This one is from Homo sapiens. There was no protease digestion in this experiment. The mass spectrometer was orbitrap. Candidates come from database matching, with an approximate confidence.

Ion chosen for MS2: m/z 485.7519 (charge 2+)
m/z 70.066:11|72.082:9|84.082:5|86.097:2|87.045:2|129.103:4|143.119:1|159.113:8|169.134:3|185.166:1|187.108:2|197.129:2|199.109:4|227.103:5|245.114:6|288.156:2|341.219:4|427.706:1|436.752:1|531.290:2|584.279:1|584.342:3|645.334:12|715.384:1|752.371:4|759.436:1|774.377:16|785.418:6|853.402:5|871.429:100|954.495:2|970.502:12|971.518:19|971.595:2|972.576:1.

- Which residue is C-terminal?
  Threonine (T).

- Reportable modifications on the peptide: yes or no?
  No, none.

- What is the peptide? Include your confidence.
  VPENSRPAT
Probability: 99%
Not ruled out: -

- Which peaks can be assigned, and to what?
  70.066  Imm-P
72.082  Imm-V
169.134  a2
197.129  b2
199.109  int PE-CO
227.103  int PE
288.156  y3
427.706  y8-NH3 2+
531.290  y5
584.279  int PENSR
645.334  y6
774.377  y7
871.429  y8
970.502  prec

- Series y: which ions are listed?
  y3, y5, y6, y7 and y8.